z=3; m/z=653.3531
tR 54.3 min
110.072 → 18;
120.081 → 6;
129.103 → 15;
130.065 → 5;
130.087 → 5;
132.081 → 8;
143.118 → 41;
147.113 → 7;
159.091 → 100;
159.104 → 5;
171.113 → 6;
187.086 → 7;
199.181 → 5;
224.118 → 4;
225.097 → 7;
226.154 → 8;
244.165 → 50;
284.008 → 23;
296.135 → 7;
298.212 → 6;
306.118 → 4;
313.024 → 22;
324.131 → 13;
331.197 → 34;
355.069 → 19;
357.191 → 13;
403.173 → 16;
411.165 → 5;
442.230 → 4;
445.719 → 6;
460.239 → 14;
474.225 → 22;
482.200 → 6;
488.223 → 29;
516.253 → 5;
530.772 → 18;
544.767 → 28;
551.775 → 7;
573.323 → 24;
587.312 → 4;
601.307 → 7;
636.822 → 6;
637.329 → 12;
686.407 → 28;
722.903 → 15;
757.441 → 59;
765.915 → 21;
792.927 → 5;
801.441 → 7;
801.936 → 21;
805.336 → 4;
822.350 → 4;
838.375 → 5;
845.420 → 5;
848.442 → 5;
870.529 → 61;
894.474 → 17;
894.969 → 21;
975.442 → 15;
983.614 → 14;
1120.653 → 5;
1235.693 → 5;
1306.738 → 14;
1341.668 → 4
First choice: GLWASHADHLLALLESPK
Match probability: 99%
Elemental formula: C90H140N24O25 | Calculated mass: 1957.0421 Da | Share of listed intensity explained: 72% | Bond coverage: 15 of 17 | Protein match: Zinc transporter ZIP4 (SLC39A4, Q6P5W5) | Protein positions: 117-134 | Taxon: Homo sapiens | Observed mass: 1957.037 Da
Fragment ions:
y1	147.11
y2	244.17
y3	331.20
y4	460.24
y5	573.32
y6	686.41
y7	757.44
y8	870.53
y9	983.61
y11	1235.69
y12	1306.74
y14++	765.92
y15++	801.44
y16++	894.47
b2	171.11
b3	357.19
b8	838.38
b9	975.44
b9++	488.22
b10++	544.77
b11++	601.31
b12++	636.82
y1-H2O	129.10
y1-NH3	130.09
y2-H2O	226.15
y4-H2O	442.23
y15-NH3++	792.93
a2	143.12
internal SH	225.10
internal ASH	296.14
internal LLA	298.21
internal HAD	324.13
Imm-H	110.07
Imm-W	159.09
y16++ M+1	894.97

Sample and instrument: organism=Homo sapiens. Fragmentation used: HCD.